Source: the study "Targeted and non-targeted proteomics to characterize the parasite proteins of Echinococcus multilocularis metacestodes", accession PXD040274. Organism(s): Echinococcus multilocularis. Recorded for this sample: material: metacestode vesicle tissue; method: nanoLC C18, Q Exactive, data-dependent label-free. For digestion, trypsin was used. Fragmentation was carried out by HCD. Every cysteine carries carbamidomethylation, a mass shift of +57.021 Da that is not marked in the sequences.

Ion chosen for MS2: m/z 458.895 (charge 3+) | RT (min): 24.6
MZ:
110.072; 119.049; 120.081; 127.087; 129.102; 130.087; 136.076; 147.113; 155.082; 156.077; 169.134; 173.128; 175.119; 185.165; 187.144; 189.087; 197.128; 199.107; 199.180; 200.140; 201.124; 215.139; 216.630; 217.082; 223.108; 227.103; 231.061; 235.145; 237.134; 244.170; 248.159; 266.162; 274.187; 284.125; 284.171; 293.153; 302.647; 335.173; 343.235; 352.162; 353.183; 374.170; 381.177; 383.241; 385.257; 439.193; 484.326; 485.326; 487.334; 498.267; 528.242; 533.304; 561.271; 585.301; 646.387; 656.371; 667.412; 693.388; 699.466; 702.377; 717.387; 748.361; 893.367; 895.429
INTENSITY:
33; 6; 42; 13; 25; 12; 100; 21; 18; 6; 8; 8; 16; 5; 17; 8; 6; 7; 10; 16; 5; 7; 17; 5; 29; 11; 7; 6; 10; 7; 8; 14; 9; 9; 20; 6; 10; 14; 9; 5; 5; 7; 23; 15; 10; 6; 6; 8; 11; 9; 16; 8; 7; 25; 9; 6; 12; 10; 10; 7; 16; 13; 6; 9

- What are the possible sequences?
  VPGPEFYSDVHK - 99%

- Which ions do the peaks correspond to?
    136.076 imm Y
  120.081 imm F
  110.072 imm H
  585.301 y5
  129.102 y1-H2O
  381.177 int. PGPE
  147.113 y1
  284.171 y2
  528.242 int. PGPEF
  383.241 y3
  266.162 y2-H2O
  748.361 y6
  130.087 y1-NH3
  498.267 y4
  284.125 int. GPE
  895.429 y7
  169.134 a2
  561.271 y9^2
  374.170 int. PEF
  439.193 int. SDVH
  197.128 b2
  293.153 y5^2
  352.162 int. DVH

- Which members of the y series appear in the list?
  y1, y2, y3, y4, y5, y6, y7 and y9.